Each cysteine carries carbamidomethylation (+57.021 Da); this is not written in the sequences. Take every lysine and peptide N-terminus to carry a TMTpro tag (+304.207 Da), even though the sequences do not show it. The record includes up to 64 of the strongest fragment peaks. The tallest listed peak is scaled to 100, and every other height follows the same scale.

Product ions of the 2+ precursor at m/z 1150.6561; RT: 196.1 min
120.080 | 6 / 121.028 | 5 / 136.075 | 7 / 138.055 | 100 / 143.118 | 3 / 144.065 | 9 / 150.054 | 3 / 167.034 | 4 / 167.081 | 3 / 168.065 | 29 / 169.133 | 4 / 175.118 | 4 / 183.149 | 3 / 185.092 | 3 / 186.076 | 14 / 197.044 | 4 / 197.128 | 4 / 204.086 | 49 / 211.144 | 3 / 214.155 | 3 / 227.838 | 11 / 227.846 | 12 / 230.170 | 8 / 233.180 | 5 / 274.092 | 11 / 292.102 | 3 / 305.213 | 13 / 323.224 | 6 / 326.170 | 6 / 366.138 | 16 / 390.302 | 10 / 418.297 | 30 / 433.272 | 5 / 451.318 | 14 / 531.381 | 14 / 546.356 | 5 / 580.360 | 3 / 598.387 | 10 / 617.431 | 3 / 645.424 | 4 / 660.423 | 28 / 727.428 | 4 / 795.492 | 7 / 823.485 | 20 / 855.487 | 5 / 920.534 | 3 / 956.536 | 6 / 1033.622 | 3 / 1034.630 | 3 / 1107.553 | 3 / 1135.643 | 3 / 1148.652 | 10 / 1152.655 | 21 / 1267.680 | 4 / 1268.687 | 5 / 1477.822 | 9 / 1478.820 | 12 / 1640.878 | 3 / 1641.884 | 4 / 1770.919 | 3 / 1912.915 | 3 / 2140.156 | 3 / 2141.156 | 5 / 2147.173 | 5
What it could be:
#1 LIEYPIDPVTQEFK | 99%
Modifications: only the fixed ones
Calculated monoisotopic mass: 2299.2961 Da
Mass error: +0.7 ppm
Explained intensity: 41%
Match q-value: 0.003
Protein match: Lymphoid-specific helicase (HELLS, Q9NRZ9)
Organism: Homo sapiens
Termini: one end was not made by the enzyme
Residues the ladder does not order: P8-V9
Peak annotations: y_1 at 451.318, y_2 at 598.387, y_3 at 727.428, y_4 at 855.487, y_5 at 956.536, y_7 at 1152.655, y_8 at 1267.680, y_10 at 1477.822, y_11 at 1640.878, b_1 at 418.297, b_2 at 531.381, b_3 at 660.423, b_4 at 823.485, b_5 at 920.534, b_6 at 1033.622, b_7 at 1148.652, a_1 at 390.302, a_4 at 795.492, int(PID) at 326.170, imm F at 120.080, imm Y at 136.075, whole tag at 305.213, b_6 iso1 at 1034.630, y_8 iso1 at 1268.687, y_10 iso1 at 1478.820, y_11 iso1 at 1641.884

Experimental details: organism=Homo sapiens. Conditions of this sample: method: TMTpro 18-plex, Orbitrap HCD MS2. The sample was digested using trypsin. The experiment used HCD for fragmentation.